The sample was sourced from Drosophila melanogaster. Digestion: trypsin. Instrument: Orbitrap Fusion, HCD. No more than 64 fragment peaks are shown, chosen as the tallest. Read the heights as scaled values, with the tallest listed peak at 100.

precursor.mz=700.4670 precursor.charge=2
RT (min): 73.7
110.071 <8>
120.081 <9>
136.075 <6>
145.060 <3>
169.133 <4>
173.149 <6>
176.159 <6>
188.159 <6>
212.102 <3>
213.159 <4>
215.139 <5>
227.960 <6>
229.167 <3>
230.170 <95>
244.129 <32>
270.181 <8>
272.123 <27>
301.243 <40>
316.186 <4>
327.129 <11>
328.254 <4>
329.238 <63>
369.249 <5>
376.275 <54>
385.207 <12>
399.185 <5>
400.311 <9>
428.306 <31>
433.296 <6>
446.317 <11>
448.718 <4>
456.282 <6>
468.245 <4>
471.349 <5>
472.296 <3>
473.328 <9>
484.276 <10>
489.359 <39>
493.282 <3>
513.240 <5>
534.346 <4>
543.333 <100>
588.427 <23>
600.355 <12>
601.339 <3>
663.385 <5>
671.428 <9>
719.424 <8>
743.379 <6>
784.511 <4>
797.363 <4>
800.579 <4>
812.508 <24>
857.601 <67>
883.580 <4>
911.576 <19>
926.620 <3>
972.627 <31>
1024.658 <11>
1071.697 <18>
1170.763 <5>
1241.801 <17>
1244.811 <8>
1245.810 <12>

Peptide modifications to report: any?
Yes, it has a TMT 6/10/11-plex tag on the N-terminus, deamidation on N3 and a TMT 6/10/11-plex tag on K9.

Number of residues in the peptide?
9 amino acid residues.

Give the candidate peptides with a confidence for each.
#1 (tmt)-VVN(deam)GVLVIK(tmt)	99%

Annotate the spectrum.
internal VL (213.159), tag ion (230.170), internal GVL (270.181), internal VN(deam)G (272.123), a_1+ (301.243), b_1+ (329.238), internal GVLV (369.249), y_1+ (376.275), internal N(deam)GVL (385.207), a_2+ (400.311), b_2+ (428.306), y_2-H2O+ (471.349), y_2+ (489.359), b_3+ (543.333), y_3+ (588.427), b_4+ (600.355), a_6+ (784.511), y_5+ (800.579), b_6+ (812.508), y_6+ (857.601), a_7+ (883.580), b_7+ (911.576), y_7+ (972.627), b_8+ (1024.658), y_8+ (1071.697)

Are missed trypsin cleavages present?
None.